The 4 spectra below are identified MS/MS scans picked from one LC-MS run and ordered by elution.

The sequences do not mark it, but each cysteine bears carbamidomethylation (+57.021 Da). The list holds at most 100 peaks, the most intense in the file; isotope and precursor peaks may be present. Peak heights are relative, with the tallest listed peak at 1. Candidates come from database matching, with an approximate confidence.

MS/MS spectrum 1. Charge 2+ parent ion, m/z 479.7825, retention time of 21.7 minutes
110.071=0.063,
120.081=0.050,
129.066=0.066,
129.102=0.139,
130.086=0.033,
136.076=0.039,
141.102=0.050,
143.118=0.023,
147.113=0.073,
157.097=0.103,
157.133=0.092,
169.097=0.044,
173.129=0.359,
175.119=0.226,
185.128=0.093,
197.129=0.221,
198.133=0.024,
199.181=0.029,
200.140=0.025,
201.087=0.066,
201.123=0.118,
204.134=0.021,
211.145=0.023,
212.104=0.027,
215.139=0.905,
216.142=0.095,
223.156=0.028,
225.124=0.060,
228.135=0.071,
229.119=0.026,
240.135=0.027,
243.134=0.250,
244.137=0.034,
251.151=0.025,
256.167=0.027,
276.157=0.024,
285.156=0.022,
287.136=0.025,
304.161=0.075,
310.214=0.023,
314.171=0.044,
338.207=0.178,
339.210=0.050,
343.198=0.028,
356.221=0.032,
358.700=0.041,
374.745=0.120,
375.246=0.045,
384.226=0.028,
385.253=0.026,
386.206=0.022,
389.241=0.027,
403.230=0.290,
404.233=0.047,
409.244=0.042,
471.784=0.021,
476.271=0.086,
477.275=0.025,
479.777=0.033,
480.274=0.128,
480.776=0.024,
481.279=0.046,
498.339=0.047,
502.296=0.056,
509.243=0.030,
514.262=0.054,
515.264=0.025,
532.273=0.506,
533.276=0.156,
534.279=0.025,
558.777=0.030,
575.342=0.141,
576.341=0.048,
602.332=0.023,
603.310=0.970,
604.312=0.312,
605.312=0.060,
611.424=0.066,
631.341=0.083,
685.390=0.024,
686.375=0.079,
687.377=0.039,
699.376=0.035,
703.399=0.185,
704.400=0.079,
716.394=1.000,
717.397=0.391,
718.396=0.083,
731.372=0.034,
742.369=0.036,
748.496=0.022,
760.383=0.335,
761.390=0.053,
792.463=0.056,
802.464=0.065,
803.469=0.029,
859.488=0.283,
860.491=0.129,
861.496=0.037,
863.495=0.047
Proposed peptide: VGVQVSLEK (99%)
Mods: none; Elemental formula: C42H75N11O14; Theoretical neutral mass: 957.5495 Da
Identified fragments:
mz,ion
129.10,a_2
130.09,y_1-NH3
147.11,y_1
157.10,b_2
256.17,b_3
276.16,y_2
343.20,y_6-H2O++
384.23,b_4
389.24,y_3
476.27,y_4
477.28,y_4 isotope
575.34,y_5
576.34,y_5 isotope
685.39,y_6-H2O
686.38,y_6-NH3
687.38,y_6-NH3 isotope
703.40,y_6
704.40,y_6 isotope
802.46,y_7
803.47,y_7 isotope
859.49,y_8
860.49,y_8 isotope
861.50,y_8 2nd isotope

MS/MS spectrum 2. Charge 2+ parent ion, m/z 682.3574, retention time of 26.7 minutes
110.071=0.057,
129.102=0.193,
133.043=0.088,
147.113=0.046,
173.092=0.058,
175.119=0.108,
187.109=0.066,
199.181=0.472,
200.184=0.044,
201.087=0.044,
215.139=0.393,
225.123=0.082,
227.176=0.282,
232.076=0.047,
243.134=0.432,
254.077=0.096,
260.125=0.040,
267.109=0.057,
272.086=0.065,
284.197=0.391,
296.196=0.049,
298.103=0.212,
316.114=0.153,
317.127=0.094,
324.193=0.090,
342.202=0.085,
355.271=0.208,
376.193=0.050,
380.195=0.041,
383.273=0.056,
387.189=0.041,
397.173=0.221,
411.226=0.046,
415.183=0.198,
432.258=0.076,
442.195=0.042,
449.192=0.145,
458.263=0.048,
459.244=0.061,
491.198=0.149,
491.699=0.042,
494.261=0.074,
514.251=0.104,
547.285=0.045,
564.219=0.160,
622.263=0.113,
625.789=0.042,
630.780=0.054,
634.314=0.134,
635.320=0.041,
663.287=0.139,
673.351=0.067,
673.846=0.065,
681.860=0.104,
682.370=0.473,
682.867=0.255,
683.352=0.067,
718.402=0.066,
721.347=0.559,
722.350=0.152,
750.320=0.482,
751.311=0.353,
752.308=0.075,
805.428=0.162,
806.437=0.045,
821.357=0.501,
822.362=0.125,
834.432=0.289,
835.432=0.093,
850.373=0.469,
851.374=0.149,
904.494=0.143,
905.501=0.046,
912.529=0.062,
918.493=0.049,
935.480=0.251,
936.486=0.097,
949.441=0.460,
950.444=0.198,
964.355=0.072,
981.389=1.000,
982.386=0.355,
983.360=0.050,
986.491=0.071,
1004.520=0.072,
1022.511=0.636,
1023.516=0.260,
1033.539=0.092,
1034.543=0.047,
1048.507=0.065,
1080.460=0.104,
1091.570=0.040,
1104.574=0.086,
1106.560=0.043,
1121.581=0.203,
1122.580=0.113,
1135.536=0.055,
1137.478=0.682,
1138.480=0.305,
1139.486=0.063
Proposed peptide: ELVSTLSSDSAVR (99%)
Mods: none; Elemental formula: C56H98N16O23; Theoretical neutral mass: 1362.6991 Da
Identified fragments:
mz,ion
175.12,y_1
215.14,a_2
225.12,b_2-H2O
243.13,b_2
324.19,b_3-H2O
342.20,b_3
411.23,b_4-H2O
432.26,y_4
547.29,y_5
634.31,y_6
635.32,y_6 isotope
673.35,prec-H2O++
721.35,y_7
722.35,y_7 isotope
834.43,y_8
835.43,y_8 isotope
935.48,y_9
936.49,y_9 isotope
1022.51,y_10
1023.52,y_10 isotope
1121.58,y_11
1122.58,y_11 isotope
Looks chimeric with: LLGVCASVDNCR, 2+, precursor 682.32. Ions: b_2 227.18, b_3 284.20, y_3 449.19, y_4 564.22, y_5 663.29, y_6 750.32, y_7 821.36, y_8 981.39, y_9 1080.46, y_10 1137.48

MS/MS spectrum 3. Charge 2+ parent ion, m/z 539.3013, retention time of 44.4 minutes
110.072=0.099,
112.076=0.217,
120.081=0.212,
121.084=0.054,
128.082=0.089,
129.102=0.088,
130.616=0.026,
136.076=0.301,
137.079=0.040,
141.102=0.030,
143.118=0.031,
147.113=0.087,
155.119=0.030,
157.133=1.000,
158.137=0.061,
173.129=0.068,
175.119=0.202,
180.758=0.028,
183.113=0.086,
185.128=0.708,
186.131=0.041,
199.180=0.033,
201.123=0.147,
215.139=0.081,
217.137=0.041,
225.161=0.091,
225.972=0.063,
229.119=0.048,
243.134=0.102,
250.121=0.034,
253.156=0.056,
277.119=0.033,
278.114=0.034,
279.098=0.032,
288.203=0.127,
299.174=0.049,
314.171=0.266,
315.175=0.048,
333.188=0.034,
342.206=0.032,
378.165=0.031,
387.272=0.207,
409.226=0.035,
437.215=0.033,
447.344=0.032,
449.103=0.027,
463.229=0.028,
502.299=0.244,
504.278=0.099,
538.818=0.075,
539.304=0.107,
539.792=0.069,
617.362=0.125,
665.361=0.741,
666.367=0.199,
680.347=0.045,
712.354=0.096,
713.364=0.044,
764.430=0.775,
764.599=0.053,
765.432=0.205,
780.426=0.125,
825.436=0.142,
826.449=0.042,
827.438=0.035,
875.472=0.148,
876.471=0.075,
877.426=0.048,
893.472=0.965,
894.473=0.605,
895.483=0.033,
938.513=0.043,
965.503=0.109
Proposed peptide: ALEVYDVIR (99%)
Mods: none; Elemental formula: C49H80N12O15; Theoretical neutral mass: 1076.5866 Da
Identified fragments:
mz,ion
136.08,Imm-Y
137.08,Imm-Y isotope
157.13,a_2
158.14,a_2 isotope
175.12,y_1
185.13,b_2
186.13,b_2 isotope
201.12,int. EV-CO
215.14,int. LE-CO
229.12,int. EV
243.13,int. LE
279.10,int. YD
288.20,y_2
314.17,b_3
315.18,b_3 isotope
333.19,y_5++
378.17,int. VYD
387.27,y_3
502.30,y_4
539.30,prec++
665.36,y_5
666.37,y_5 isotope
764.43,y_6
765.43,y_6 isotope
893.47,y_7
Looks chimeric with: LANYLETVR, 2+, precursor 539.80. Ions: b_3 299.17, y_4 504.28, y_5 617.36, y_6 780.43, y_7 894.47, y_8 965.50

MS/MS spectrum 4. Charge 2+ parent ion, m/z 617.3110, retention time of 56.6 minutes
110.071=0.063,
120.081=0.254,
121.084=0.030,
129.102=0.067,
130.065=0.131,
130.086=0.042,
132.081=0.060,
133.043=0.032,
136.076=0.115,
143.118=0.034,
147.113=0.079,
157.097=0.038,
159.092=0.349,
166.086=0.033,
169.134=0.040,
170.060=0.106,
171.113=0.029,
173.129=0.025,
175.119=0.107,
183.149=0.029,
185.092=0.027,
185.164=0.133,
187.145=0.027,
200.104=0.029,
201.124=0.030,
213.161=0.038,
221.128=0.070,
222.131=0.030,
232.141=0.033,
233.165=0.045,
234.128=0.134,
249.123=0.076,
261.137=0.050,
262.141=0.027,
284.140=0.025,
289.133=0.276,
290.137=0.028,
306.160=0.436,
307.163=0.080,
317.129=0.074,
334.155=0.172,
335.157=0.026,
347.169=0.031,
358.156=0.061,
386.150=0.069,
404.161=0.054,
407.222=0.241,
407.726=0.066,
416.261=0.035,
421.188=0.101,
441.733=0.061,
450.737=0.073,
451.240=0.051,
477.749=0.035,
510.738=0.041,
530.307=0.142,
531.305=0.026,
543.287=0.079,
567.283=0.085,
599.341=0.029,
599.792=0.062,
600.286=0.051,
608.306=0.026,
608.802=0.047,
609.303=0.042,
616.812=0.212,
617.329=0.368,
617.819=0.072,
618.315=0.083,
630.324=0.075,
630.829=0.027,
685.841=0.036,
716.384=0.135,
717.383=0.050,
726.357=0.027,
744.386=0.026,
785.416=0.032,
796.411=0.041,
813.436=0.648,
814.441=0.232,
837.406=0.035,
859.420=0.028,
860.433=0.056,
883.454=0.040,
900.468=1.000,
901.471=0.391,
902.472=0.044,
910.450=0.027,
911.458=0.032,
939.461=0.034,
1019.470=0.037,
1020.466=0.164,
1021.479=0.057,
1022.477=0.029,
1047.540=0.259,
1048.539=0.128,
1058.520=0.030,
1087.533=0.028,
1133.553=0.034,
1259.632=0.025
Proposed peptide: WFSPWNQLR (99%)
Mods: none; Elemental formula: C60H80N16O13; Theoretical neutral mass: 1232.6091 Da
Identified fragments:
mz,ion
120.08,Imm-F
121.08,Imm-F isotope
157.10,int. SP-CO
159.09,Imm-W
175.12,y_1
185.09,int. SP
284.14,int. PW
306.16,a_2
307.16,a_2 isotope
334.16,b_2
335.16,b_2 isotope
407.22,y_6++
407.73,y_6++ isotope
416.26,y_3
421.19,b_3
441.73,y_7-H2O++
450.74,y_7++
451.24,y_7++ isotope
530.31,y_4
531.31,y_4 isotope
608.31,prec-H2O++
608.80,prec-NH3++
609.30,prec-NH3++ isotope
716.38,y_5
717.38,y_5 isotope
796.41,y_6-NH3
813.44,y_6
814.44,y_6 isotope
900.47,y_7
901.47,y_7 isotope
902.47,y_7 2nd isotope
1047.54,y_8
1048.54,y_8 isotope

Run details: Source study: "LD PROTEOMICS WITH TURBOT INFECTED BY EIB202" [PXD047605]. The sample was prepared from Scophthalmus maximus. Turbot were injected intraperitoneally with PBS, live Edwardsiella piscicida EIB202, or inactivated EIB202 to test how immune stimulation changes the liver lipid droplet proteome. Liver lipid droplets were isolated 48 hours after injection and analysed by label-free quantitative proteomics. Liver homogenised in sucrose buffer, lipid droplets purified by ultracentrifugation and washing, proteins extracted; 4D label-free LC-MS/MS on Q Exactive HF. Sample details: material: liver lipid droplets; time: 48 hours post-injection; treatment: PBS injection (control). Enzyme used for proteolysis: trypsin. Data were collected with HCD fragmentation on Q Exactive HF.